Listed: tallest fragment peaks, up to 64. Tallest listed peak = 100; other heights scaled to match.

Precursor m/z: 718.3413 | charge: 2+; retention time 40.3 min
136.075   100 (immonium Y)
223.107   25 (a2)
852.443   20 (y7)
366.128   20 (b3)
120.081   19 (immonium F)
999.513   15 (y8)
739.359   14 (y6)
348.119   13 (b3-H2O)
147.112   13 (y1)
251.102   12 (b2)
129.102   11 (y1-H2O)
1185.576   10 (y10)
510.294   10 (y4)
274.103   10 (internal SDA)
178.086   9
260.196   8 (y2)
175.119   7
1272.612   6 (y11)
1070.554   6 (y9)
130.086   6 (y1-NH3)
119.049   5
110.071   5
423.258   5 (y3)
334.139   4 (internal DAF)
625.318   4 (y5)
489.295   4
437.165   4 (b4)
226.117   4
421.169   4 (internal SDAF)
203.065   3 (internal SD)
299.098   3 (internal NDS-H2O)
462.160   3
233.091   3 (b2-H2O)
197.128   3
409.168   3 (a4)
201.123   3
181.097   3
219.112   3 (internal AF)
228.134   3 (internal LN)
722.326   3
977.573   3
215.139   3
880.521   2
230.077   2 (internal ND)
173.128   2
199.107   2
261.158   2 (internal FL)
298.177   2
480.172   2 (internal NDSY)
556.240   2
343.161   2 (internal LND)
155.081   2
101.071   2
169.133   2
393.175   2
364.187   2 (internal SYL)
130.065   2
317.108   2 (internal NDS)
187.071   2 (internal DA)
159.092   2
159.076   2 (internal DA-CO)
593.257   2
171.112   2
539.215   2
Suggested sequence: YSDAFLNDSYLK
Match confidence: 99%
Formula: C66H94N14O22
Precursor mass error: +0.9 ppm
Matched intensity: 82%
Bonds covered: 11 of 11
Order taken from the database: none

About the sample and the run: Sample origin: Homo sapiens. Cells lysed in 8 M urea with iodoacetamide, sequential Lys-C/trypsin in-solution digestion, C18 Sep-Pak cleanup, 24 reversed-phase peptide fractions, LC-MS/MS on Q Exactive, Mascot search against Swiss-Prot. The sample: run type: fraction series; strain: HCCLM3; material: cells; health: hepatocellular carcinoma; method: Q Exactive, data-dependent LC-MS/MS. For these spectra the fragmentation method was HCD.